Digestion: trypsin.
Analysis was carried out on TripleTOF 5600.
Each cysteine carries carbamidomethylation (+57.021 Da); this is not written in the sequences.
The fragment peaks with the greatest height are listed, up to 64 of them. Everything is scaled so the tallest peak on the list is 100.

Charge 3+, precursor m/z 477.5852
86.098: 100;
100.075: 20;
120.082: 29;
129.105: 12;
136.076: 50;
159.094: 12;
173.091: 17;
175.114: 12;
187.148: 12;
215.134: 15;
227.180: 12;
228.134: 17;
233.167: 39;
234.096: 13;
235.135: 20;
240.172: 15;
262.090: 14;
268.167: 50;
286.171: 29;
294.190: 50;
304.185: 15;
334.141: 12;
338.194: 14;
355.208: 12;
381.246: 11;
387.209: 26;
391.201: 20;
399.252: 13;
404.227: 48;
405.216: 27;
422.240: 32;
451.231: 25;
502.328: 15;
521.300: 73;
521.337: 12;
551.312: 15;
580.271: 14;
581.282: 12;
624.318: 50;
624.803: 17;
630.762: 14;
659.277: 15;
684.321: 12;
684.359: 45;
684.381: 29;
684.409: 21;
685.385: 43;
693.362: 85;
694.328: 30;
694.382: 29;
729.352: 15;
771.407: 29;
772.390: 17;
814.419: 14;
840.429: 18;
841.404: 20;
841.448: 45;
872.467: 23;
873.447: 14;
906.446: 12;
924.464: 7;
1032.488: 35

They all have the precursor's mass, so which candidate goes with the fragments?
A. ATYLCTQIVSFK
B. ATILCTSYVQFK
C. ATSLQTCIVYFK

B = ATILCTSYVQFK. Compare the matched b and y ions: 1 for A, 8 for B and 1 for C.

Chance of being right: 99%
Explained peaks: y3 at 422.240; y4 at 521.300; y5 at 684.381; y6 at 771.407; y7 at 872.467; y8 at 1032.488; b2 at 173.091; b3 at 286.171; y3-NH3 at 405.216; b3-H2O at 268.167; b4-H2O at 381.246; b7-H2O at 729.352; int(ILC) at 387.209; int(YVQ) at 391.201; imm L/I at 86.098; imm F at 120.082; imm Y at 136.076